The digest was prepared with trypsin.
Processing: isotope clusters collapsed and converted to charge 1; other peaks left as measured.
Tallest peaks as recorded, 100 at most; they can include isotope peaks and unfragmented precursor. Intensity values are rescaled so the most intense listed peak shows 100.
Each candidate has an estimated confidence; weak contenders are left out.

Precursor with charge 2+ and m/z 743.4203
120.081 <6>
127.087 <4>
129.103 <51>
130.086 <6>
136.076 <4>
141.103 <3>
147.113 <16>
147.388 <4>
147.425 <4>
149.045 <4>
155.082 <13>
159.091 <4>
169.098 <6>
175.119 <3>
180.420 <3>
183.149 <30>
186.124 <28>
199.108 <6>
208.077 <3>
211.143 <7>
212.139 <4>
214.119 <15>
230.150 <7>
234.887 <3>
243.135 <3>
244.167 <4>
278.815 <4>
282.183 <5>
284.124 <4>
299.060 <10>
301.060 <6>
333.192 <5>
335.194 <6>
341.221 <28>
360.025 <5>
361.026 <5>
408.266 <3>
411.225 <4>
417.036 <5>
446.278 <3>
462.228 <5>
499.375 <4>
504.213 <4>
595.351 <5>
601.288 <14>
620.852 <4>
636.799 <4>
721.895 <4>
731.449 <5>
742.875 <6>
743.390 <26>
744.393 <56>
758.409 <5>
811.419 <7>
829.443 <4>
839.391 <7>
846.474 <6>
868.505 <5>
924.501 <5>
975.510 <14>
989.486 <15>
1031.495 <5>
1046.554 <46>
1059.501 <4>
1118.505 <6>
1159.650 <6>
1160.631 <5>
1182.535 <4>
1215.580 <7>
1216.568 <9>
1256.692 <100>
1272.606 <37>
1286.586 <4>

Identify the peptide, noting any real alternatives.
TKPIAEDTAILWK
ID confidence: secure

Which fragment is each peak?
y1-18 129.103
y1-17 130.086
y1 147.113
immonium W 159.091
b2-18 212.139
b2 230.150
int. PIA 282.183
y2 333.192
int. PIAE 411.225
y3 446.278
y6 731.449
y7-17 829.443
y7 846.474
y8 975.510
y9 1046.554
y10 1159.650
y11 1256.692

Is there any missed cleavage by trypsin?
Count: 0.

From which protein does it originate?
Uncharacterized protein LOC113504712 (LOC113504712, A0A7E5WQB0, Trichoplusia ni), residues 14 to 26.